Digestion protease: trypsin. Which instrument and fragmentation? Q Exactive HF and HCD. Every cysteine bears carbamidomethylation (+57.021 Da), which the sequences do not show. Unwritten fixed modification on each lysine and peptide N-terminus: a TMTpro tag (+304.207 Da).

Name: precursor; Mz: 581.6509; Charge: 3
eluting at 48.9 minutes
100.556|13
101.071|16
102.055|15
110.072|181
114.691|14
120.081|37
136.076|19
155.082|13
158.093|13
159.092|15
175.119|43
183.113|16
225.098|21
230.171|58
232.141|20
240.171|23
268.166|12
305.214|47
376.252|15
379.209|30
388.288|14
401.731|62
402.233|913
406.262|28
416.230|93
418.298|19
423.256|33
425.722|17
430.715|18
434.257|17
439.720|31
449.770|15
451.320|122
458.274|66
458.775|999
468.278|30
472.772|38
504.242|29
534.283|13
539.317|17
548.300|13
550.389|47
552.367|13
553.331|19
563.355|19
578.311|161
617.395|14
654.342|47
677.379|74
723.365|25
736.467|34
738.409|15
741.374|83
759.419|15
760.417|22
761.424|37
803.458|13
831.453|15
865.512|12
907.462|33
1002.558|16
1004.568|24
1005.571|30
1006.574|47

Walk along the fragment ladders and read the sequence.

Charge 3+ and m/z 581.6509 put the neutral mass of the precursor at 1741.931 Da.

In the y series, reading runs from the C-terminus and begins at water plus a proton (19.018):
y1 451.320: +432.302 = K(+304.21)
y2 550.389: +99.069 = V
y3 736.467: +186.078 = W
y4 865.512: +129.045 = E
How far from the last y ion to MH+? 877.43 = residues left unassigned

Reading from the N-terminal end, the b series starts at a proton (1.007):
b1 468.278: +467.271 = Y with the terminal +304.21
b2 539.317: +71.039 = A
b3 654.342: +115.025 = D
b4 741.374: +87.032 = S

Between the cleavages of b 741.374 and y 865.512, by the precursor mass: 137.06 = H

The spectrum matches YADSHEWVK, whose calculated mass is 1741.928 Da.

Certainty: 99%
What each peak is: {"451.320": "y1", "550.389": "y2", "736.467": "y3", "865.512": "y4", "468.278": "b1", "539.317": "b2", "654.342": "b3", "741.374": "b4", "439.720": "b5++", "504.242": "b6++", "723.365": "b4-H2O", "430.715": "b5-H2O++", "102.055": "imm. E", "110.072": "imm. H", "136.076": "imm. Y", "159.092": "imm. W", "305.214": "cleaved tag"}